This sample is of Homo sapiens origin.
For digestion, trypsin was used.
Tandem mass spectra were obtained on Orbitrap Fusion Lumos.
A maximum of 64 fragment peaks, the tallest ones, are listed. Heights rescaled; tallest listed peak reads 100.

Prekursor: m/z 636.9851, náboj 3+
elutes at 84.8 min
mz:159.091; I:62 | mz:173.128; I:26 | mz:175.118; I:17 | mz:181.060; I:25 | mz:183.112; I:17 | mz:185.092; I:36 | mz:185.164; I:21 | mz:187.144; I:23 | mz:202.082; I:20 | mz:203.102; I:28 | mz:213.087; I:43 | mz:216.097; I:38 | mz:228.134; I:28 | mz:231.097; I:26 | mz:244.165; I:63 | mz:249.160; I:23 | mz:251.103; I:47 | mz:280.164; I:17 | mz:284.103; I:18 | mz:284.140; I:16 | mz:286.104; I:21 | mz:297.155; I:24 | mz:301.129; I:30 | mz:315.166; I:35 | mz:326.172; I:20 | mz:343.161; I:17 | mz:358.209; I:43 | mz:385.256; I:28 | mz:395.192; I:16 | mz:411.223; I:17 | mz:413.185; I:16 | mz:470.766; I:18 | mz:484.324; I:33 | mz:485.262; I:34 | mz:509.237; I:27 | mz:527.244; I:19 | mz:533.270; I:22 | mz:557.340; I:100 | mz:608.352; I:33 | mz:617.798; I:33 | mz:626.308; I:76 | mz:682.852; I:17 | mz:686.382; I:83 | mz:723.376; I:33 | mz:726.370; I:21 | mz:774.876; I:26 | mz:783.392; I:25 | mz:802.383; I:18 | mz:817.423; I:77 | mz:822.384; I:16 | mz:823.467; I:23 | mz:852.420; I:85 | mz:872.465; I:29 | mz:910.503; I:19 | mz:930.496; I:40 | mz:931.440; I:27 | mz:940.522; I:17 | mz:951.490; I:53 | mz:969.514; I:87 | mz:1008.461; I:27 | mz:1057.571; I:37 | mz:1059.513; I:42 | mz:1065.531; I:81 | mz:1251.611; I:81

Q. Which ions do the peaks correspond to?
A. 244.165 -> y2, 358.209 -> y3, 608.352 -> y5, 723.376 -> y6, 852.420 -> y7, 951.490 -> y8, 1065.531 -> y9, 533.270 -> y9++, 1251.611 -> y10, 626.308 -> y10++, 682.852 -> y11++, 726.370 -> y12++, 783.392 -> y13++, 231.097 -> b2, 617.798 -> y10-NH3++, 774.876 -> y13-NH3++, 213.087 -> b2-H2O, 326.172 -> b3-H2O, 527.244 -> b5-H2O, 203.102 -> a2, 202.082 -> internal NS, 228.134 -> internal LN, 297.155 -> internal LNS-H2O, 301.129 -> internal WN, 315.166 -> internal LNS, 343.161 -> internal NVE, 159.091 -> imm W

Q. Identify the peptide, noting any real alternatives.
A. ETLNSIWNVEDHINPK, secure, 99%

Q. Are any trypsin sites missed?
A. No site was missed.

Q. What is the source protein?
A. Protein O-mannosyl-transferase 2 (POMT2, Q9UKY4), residues 510 to 525.

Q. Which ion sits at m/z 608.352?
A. The peak at m/z 608.352 is assigned to y5, which represents the last 5 residues (HINPK), charge 1+.